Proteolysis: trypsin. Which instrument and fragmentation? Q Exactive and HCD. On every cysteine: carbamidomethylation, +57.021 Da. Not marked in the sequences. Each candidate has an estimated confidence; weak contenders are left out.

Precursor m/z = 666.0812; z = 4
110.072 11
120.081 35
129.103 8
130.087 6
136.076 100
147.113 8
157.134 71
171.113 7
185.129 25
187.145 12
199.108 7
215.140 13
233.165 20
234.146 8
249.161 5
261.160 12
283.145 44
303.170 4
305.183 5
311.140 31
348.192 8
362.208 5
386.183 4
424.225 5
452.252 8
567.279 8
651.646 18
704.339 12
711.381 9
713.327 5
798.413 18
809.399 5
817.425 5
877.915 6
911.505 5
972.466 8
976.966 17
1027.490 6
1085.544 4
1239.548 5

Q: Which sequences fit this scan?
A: ALYFITPTSK[GG]SVDCFLHDFASK (99%)

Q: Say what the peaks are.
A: 147.113 y(1) +K, 234.146 y(2) +S, 305.183 y(3) +A, 452.252 y(4) +F, 567.279 y(5) +D, 704.339 y(6) +H, 817.425 y(7) +L, 1239.548 y(10) +DCF, 713.327 y(12)^2+ +SV, 877.915 y(14)^2+ +SK[GG], 976.966 y(16)^2+ +PT, 651.646 y(16)^3+, 1027.490 y(17)^2+ +T, 185.129 b(2) +AL, 348.192 b(3) +Y, 129.103 y(1)-H2O, 130.087 y(1)-NH3, 157.134 a(2), 171.113 internal TP-CO, 187.145 internal IT-CO, 199.108 internal TP, 215.140 internal IT, 233.165 internal FI-CO, 261.160 internal FI, 283.145 internal YF-CO, 311.140 internal YF, 362.208 internal FIT, 424.225 internal LYF, 110.072 H immonium, 120.081 F immonium, 136.076 Y immonium

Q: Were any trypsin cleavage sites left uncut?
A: Count: 0.

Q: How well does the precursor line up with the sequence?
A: The calculated m/z comes out at 666.0809, for an error of +0.5 ppm.

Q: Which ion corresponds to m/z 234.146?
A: m/z 234.146 is assigned as y(2), that is, the last 2 residues (SK), charge 1+.